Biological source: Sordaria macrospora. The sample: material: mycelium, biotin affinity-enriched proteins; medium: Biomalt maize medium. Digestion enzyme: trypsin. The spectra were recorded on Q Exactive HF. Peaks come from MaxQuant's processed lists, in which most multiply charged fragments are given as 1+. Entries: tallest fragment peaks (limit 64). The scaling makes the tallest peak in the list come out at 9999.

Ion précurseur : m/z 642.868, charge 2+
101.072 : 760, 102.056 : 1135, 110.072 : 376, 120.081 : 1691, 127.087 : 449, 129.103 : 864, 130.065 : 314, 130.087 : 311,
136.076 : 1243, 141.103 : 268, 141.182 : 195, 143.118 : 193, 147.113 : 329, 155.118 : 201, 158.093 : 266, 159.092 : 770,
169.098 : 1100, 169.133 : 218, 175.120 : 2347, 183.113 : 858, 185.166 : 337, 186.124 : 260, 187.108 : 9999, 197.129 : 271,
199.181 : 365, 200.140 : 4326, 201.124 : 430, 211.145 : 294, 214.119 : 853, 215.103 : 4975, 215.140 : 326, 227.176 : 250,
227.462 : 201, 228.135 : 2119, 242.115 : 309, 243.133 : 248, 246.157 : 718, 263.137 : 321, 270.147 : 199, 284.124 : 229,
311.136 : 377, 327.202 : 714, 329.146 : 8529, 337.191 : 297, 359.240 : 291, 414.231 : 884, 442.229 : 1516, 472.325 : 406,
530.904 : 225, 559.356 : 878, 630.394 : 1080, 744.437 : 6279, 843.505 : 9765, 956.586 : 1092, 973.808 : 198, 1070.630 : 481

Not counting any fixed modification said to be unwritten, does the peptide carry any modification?
No, nothing to report.

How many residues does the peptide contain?
12 residues long.

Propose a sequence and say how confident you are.
DVNIVNASLIAR
ID confidence: high

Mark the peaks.
y1 at 175.120, y2 at 246.157, y3 at 359.240, y4 at 472.325, y5 at 559.356, y6 at 630.394, y7 at 744.437, y8 at 843.505, y9 at 956.586, y10 at 1070.630, b2 at 215.103, b3 at 329.146, b4 at 442.229, y1-NH3 at 158.093, b3-H2O at 311.136, a2 at 187.108, SL-H2O internal at 183.113, VN-CO internal at 186.124, LI-CO internal at 199.181, NI-CO internal at 200.140, SL internal at 201.124, VN internal at 214.119, LI internal at 227.176, NI internal at 228.135, VNI internal at 327.202

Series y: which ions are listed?
y1, y2, y3, y4, y5, y6, y7, y8, y9 and y10.

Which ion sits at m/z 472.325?
Ion y4 is the peak at m/z 472.325: the last 4 residues (LIAR), charge 1+.